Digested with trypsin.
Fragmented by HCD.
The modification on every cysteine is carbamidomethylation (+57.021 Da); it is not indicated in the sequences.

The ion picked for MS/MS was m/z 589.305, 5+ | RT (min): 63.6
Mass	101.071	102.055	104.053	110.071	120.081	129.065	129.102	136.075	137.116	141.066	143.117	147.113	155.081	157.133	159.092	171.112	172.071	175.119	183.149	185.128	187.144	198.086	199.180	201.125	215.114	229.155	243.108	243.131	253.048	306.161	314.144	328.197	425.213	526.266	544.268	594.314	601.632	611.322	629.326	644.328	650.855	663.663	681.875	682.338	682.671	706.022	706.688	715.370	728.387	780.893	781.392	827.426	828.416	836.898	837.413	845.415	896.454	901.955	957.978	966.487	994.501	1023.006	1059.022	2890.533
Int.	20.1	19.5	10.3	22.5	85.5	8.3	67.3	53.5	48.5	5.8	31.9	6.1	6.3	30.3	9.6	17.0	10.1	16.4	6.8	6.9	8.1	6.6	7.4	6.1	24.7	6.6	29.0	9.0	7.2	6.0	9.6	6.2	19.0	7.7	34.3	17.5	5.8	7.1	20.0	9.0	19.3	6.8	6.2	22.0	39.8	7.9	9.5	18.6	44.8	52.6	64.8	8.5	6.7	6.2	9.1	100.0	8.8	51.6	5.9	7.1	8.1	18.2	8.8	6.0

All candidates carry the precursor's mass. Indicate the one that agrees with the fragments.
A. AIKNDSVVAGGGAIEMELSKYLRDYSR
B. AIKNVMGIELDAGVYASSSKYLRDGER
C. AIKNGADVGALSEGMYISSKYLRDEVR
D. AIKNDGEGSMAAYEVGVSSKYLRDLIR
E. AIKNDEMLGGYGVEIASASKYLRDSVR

The answer is AIKNDSVVAGGGAIEMELSKYLRDYSR, option A.

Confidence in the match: very strong
Interpreted peaks:
175.119 y1+
425.213 y3+
594.314 y9++
650.855 y10++
715.370 y11++
780.893 y12++
845.415 y13++
901.955 y14++
601.632 y14+++
644.328 y16+++
994.501 y17++
1023.006 y18++
682.338 y18+++
706.022 y19+++
185.128 b2+
629.326 b6+
728.387 b7+
836.898 y13-NH3++
611.322 b6-H2O+
306.161 b6-H2O++
1059.022 b21-NH3++
157.133 a2+
101.071 int AG-CO
129.065 int AG
143.117 int VA-CO
171.112 int VA
172.071 int GGG
201.125 int LS
243.108 int AGGG
243.131 int IE
102.055 immonium E
104.053 immonium M
136.075 immonium Y
682.671 y18+++ isotope
781.392 y12++ isotope